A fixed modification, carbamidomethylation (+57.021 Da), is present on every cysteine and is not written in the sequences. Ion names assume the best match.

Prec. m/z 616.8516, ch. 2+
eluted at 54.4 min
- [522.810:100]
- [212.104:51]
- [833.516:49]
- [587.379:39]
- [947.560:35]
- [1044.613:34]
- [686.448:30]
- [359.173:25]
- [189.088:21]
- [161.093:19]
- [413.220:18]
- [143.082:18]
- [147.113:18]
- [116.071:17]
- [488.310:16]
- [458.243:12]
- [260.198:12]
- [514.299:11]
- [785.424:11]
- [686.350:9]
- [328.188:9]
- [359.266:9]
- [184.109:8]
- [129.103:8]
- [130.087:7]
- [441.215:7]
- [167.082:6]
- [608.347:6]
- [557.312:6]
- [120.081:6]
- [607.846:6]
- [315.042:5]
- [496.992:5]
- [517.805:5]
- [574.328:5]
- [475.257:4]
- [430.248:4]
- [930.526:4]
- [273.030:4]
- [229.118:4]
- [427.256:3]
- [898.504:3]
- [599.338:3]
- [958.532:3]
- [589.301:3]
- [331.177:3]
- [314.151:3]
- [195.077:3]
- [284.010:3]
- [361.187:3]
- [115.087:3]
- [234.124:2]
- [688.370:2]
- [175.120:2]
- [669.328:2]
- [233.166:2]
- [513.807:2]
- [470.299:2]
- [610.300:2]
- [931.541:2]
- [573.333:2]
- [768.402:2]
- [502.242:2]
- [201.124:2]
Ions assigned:
522.810,y9^2
212.104,int PN
833.516,y7
587.379,y5
947.560,y8
1044.613,y9
686.448,y6
359.173,int PNF
189.088,b2
161.093,a2
147.113,y1
488.310,y4
458.243,int PNFV
260.198,y2
514.299,y9-NH3^2
686.350,int PNFVVE
328.188,int VVE
359.266,y3
184.109,int PN-CO
129.103,y1-H2O
130.087,y1-NH3
608.347,prec-H2O^2 M+1
557.312,int PNFVV
120.081,immonium F
607.846,prec-H2O^2
475.257,int FVVE
930.526,y8-NH3
229.118,int VE
427.256,int VVEV
361.187,int NFV
513.807,y9-H2O^2
470.299,y4-H2O
573.333,y10^2
201.124,int VE-CO
Candidates, best first: {"STPNFVVEVIK": 0.99}
Modifications: none
Chemical formula: C57H93N13O17
Calculated mass: 1231.6812 Da
Error: +6.0 ppm
Protein match: Complement component 1 Q subcomponent-binding protein, mitochondrial (C1QBP, Q07021)
Location: 164-174
Measured neutral mass: 1231.689 Da
Order not shown by the fragments: none

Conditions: Species: Homo sapiens. The method of fragmentation was HCD.